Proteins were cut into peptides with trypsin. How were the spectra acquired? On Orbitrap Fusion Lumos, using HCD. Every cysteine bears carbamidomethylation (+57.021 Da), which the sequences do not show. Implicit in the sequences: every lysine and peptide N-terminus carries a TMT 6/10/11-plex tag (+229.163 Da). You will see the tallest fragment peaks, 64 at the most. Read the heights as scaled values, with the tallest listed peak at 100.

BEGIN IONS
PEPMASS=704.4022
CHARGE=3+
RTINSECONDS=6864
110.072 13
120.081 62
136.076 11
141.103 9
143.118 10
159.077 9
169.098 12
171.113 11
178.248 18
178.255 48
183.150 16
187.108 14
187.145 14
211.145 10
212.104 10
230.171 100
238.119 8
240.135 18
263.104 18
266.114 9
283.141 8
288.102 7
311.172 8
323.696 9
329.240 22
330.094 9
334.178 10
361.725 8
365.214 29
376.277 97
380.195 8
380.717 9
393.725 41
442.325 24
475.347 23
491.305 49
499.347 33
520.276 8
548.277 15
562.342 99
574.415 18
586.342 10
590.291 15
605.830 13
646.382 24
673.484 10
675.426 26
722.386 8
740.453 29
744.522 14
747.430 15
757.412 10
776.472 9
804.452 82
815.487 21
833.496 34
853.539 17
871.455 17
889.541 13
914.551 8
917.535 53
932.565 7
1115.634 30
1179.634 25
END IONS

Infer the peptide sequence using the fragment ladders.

Precursor m/z = 704.4022, charge = 3+, neutral mass = 2110.185 Da.

y series | from C-terminus | start H2O + H+ (19.018):
y1 376.277: +357.259 = K(+229.16)
y2 491.305: +115.028 = maybe D
y3 562.342: +71.037 = A
y4 675.426: +113.084 = L/I
y5 776.472: +101.046 = T
y6 833.496: +57.024 = G
y7 932.565: +99.069 = V
Intact peptide (MH+) less the final y ion: 1178.63 = an unassigned stretch

b series, reading in from the N-terminus, initial value a proton (1.007):
b1 329.240: +328.233 = V with the terminal +229.16
b2 442.325: +113.085 = L/I
b3 499.347: +57.022 = G
b4 646.382: +147.035 = M(+15.99)
b5 747.430: +101.048 = T
b6 804.452: +57.022 = G
b7 917.535: +113.083 = L/I
b9 1179.634: +262.099 = a gap, perhaps D + F, or M + M

What the steps support is VLGM[Oxidation]TGL{262.099}VGTLA{115.028}K; they leave the rest open. I and L are not distinguished.

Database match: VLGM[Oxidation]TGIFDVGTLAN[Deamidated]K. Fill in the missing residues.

262.099 = FD (calculated 262.095)
115.028 = N[Deamidated] (calculated 115.027)
The whole peptide comes to 2110.175 Da, against 2110.185 measured.

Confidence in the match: 0.99
Fragment assignments:
* 376.277 = y1
* 491.305 = y2
* 562.342 = y3
* 675.426 = y4
* 776.472 = y5
* 833.496 = y6
* 932.565 = y7
* 329.240 = b1
* 442.325 = b2
* 499.347 = b3
* 646.382 = b4
* 747.430 = b5
* 804.452 = b6
* 917.535 = b7
* 1179.634 = b9
* 815.487 = y6-18
* 914.551 = y7-18
* 740.453 = b6-64
* 853.539 = b7-64
* 1115.634 = b9-64
* 889.541 = a7
* 143.118 = int LG-28
* 159.077 = int TG
* 171.113 = int LG
* 263.104 = int FD
* 120.081 = F immonium
* 230.171 = intact tag